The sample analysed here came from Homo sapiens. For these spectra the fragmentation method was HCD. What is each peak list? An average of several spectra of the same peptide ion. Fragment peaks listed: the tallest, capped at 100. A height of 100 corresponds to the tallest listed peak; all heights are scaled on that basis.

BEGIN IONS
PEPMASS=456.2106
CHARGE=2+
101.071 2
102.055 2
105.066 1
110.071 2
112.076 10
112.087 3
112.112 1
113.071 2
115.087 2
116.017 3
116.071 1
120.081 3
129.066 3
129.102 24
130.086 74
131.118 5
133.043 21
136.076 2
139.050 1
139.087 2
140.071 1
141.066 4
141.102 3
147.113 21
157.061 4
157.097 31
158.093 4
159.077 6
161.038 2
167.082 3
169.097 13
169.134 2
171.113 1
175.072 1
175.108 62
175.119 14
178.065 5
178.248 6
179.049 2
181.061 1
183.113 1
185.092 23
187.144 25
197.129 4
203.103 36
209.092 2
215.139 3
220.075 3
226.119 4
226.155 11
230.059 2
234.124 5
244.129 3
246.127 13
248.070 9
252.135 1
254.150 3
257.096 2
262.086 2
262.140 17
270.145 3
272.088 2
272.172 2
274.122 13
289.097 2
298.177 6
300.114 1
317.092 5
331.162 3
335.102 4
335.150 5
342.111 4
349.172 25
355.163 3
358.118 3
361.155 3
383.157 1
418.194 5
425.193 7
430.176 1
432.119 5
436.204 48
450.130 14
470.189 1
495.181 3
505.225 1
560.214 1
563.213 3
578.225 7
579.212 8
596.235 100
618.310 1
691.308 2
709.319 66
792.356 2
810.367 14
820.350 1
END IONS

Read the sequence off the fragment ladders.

Precursor m/z 456.2106, charge 2+, neutral mass 910.407 Da.

From the C-terminus, the y series, with water plus one proton (19.018) as its origin:
y1 147.113: +128.095 = K
y2 262.140: +115.027 = D
y3 349.172: +87.032 = S
y4 436.204: +87.032 = S
y ion 596.235: +160.031 = maybe C + G; order not shown
y ion 709.319: +113.084 = L/I
y ion 810.367: +101.048 = T
Delta (MH+ - last y): 101.05 = T

Putting the steps together: TTL<gap 160.031>SSDK. This is not a full sequence. L stands for leucine or isoleucine, which have the same mass.

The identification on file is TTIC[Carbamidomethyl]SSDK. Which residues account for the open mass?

The gap of 160.031 is C[Carbamidomethyl], calculated 160.031.
Whole peptide: calculated 910.407 Da, measured 910.407.

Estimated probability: 99%
Assignments:
129.102: y1-H2O
130.086: y1-NH3
133.043: Imm-C(cam)
147.113: y1
157.061: internal SS-H2O
175.072: internal SS
175.108: a2
185.092: b2-H2O
187.144: internal TI-CO
197.129: internal TI-H2O
203.103: b2
215.139: internal TI
220.075: internal C[Carbamidomethyl]S-CO
230.059: internal C[Carbamidomethyl]S-H2O
244.129: y2-H2O
246.127: internal IC[Carbamidomethyl]-CO
248.070: internal C[Carbamidomethyl]S
262.140: y2
274.122: internal IC[Carbamidomethyl]
298.177: b3-H2O
317.092: internal C[Carbamidomethyl]SS-H2O
331.162: y3-H2O
335.102: internal C[Carbamidomethyl]SS
349.172: y3
355.163: y6²⁺
361.155: internal IC[Carbamidomethyl]S
418.194: y4-H2O
436.204: y4
450.130: internal C[Carbamidomethyl]SSD
578.225: y5-H2O
579.212: y5-NH3
596.235: y5
691.308: y6-H2O
709.319: y6
792.356: y7-H2O
810.367: y7